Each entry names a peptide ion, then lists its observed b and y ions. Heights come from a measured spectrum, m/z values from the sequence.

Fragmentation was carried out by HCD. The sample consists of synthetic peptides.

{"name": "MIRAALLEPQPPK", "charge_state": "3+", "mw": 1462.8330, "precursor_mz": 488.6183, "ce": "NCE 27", "mz": [147.113,244.166,272.157,283.668,328.699,341.218,385.241,401.233,449.763,469.277,543.307,566.330,610.362,656.391,666.904,695.372,769.475,808.456,898.518], "intensity": [0.040,0.070,0.030,0.410,0.050,1.000,0.030,0.020,0.020,0.020,0.210,0.870,0.020,0.860,0.040,0.210,0.510,0.090,0.250], "ann": ["y1","y2","b5^2","y5^2","b6^2","y3","b7^2","b3","b8^2","y4","b5","y5","y11^2","b6","y12^2","y6","b7","y7","b8"]}

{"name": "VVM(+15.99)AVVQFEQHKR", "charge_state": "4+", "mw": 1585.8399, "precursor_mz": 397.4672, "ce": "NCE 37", "mz": [175.119,199.144,220.640,282.152,303.214,346.180,417.217,422.725,440.273,486.754,516.285,536.288,568.331,697.374,844.442,972.501], "intensity": [1.000,0.230,0.090,0.040,0.410,0.750,0.620,0.220,0.410,0.050,0.120,0.050,0.440,0.370,0.290,0.060], "ann": ["y1","b2","y3^2","y6^3","y2","b3","b4","y6^2","y3","y7^2","b5","y8^2","y4","y5","y6","y7"]}

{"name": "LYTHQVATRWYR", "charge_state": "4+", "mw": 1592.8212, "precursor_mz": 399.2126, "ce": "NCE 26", "mz": [175.119,277.155,391.209,406.216,419.556,426.727,439.899,473.910,476.262,494.253,524.262,540.291,608.820,659.344], "intensity": [0.040,0.030,0.030,0.900,0.060,0.130,0.710,0.030,0.280,0.660,0.030,1.000,0.680,0.230], "ann": ["y1","b2","y5^2","y9^3","b10^3","y6^2","y10^3","b11^3","y7^2","y11^3","y3","y8^2","y9^2","y10^2"]}

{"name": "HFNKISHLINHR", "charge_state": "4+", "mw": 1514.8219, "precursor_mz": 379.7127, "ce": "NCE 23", "mz": [156.593,175.119,213.614,263.821,270.156,285.135,288.821,292.831,312.178,320.682,326.515,326.698,330.526,364.198,395.228,399.178,402.224,426.221,432.727,438.744,447.911,460.262,489.269,495.286,527.273,539.305,545.811,602.833,652.389,727.389], "intensity": [0.090,0.240,0.060,0.020,0.110,0.210,0.070,0.040,0.260,0.170,0.100,0.200,0.210,0.080,0.240,0.060,0.030,0.980,0.800,0.850,0.030,0.310,1.000,0.310,0.260,0.340,0.080,0.090,0.200,0.030], "ann": ["y2^2","y1","y3^2","y6^3","y4^2","b2","b7^3","y7^3","y2","b5^2","b8^3","y5^2","y8^3","b6^2","y6^2","b3","b10^3","y3","b7^2","y7^2","b11^3","y11^3","b8^2","y8^2","b4","y4","b9^2","b10^2","y5","b6"]}

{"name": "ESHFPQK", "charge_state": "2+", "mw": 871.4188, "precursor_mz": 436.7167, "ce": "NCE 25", "mz": [147.113,217.082,275.171,328.679,354.141,372.224,501.209,519.293,656.352,726.321], "intensity": [0.560,0.080,0.120,1.000,0.140,0.620,0.310,0.620,0.110,0.170], "ann": ["y1","b2","y2","y5^2","b3","y3","b4","y4","y5","b6"]}

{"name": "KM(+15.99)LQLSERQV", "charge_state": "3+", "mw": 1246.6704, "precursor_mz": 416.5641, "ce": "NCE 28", "mz": [118.086,195.114,246.145,259.144,276.138,309.664,359.202,366.206,389.222,402.246,501.774,517.280,531.289,565.803,618.321,630.364,731.405], "intensity": [0.050,0.020,0.010,0.110,0.030,0.070,0.050,0.020,0.150,0.150,0.040,0.460,0.480,0.100,1.000,0.140,0.190], "ann": ["y1","b3^2","y2","b4^2","b2","y5^2","b6^2","y6^2","b3","y3","b8^2","b4","y4","b9^2","y5","b5","y6"]}

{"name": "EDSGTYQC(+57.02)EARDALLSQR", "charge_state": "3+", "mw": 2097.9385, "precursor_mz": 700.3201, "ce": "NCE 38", "mz": [175.119,245.077,303.178,390.210,479.775,503.294,515.294,579.815,659.830,687.415,723.860,802.442,805.391,855.915,884.426,927.942,985.455], "intensity": [1.000,0.300,0.080,0.380,0.090,0.350,0.610,0.160,0.500,0.570,0.590,0.310,0.650,0.130,0.260,0.240,0.070], "ann": ["y1","b2","y2","y3","y8^2","y4","y9^2","y10^2","y11^2","y6","y12^2","y7","y13^2","y14^2","y15^2","y16^2","y17^2"]}